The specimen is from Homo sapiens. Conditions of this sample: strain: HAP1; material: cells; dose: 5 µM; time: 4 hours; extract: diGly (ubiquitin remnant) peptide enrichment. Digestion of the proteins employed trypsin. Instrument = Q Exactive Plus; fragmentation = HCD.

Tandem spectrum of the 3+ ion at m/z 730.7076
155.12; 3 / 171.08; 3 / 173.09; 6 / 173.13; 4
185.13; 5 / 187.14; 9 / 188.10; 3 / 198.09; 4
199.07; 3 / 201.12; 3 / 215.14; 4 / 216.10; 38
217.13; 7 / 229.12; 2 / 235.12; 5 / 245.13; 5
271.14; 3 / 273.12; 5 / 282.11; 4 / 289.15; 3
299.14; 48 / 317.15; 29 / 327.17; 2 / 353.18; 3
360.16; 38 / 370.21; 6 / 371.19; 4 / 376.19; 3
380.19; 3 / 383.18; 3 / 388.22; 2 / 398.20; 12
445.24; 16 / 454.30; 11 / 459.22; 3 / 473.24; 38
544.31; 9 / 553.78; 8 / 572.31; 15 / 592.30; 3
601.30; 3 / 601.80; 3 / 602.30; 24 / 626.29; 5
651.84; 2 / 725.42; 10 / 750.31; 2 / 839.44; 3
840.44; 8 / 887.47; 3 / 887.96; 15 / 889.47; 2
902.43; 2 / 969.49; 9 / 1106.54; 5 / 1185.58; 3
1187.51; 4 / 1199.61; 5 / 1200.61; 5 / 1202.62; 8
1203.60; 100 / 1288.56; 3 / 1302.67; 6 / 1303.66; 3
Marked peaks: 173.13 (internal-TV-CO); 185.13 (y1); 188.10 (a2); 198.09 (b2-H2O); 199.07 (b2-NH3); 201.12 (internal-TV); 216.10 (b2); 217.13 (internal-PF-CO); 229.12 (internal-DL); 235.12 (internal-PH); 245.13 (internal-PF); 289.15 (a3); 299.14 (b3-H2O); 317.15 (b3); 360.16 (internal-PFD); 371.19 (internal-GVDV); 376.19 (internal-FDL); 398.20 (b4-H2O); 445.24 (internal-TVPF); 454.30 (y4); 459.22 (internal-VPFD); 473.24 (internal-PFDL); 553.78 (y10(2+)); 572.31 (internal-PFDLV); 602.30 (y11(2+)); 651.84 (y12(2+)); 725.42 (y7); 840.44 (y8); 887.96 (y16(2+)); 969.49 (y9); 1106.54 (y10); 1185.58 (y11-H2O); 1203.60 (y11); 1302.67 (y12)
Top candidate: TNTVPFDLVPHEDGVDVAVR(+10) [0.99]
Modified residues: a heavy SILAC label on R20 | Error: +0.8 ppm | Explained intensity: 81% | Backbone bonds with an ion: 11 of 19 | Protein match: Mitochondrial ubiquitin ligase activator of NFKB 1 (MUL1, Q969V5) | Order taken from the database: T1-N2, P5-L8, G14-D16, V17-V19